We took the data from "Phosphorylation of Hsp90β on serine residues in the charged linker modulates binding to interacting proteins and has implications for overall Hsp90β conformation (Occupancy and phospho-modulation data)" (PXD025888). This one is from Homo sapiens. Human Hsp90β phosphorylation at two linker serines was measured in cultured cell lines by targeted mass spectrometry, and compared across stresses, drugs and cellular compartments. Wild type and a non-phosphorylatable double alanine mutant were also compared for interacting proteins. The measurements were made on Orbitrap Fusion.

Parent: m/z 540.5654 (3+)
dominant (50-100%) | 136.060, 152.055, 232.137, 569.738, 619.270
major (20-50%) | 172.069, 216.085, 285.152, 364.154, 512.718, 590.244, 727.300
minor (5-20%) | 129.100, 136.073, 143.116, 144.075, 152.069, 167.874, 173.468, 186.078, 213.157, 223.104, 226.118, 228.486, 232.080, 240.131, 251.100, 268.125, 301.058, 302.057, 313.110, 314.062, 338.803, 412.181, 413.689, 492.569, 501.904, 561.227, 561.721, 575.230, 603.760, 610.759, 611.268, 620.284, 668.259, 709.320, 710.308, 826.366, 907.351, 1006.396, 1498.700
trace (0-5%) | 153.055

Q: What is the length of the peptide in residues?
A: It contains 14 residues.

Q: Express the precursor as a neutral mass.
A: 1618.674 Da, obtained as 3 × (m/z − 1.00728).

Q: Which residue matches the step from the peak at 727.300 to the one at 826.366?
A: Between the peaks lies a gap of 99.066, matching valine (V), for which the residue mass is 99.068.

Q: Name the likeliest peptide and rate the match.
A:
- NGLVNS(+79.97)EVHNEDGR	0.99

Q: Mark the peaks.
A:
y2	232.137
y5	590.244
y6	727.300
y6^2+	364.154
y7	826.366
y7^2+	413.689
y11^2+	668.259
b2	172.069
b3	285.152
y9-H3PO4^2+	512.718
y10-H3PO4^2+	569.738
y11-H3PO4^2+	619.270
b3-NH3	268.125
a2	144.075
int(LV)	213.157

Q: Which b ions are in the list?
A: b2 and b3.

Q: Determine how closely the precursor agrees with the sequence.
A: The calculated value is m/z 540.5652, and the resulting error is +0.4 ppm.

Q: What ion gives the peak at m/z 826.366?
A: The peak at m/z 826.366 is assigned to y7, which represents the last 7 residues (VHNEDGR), charge 1+.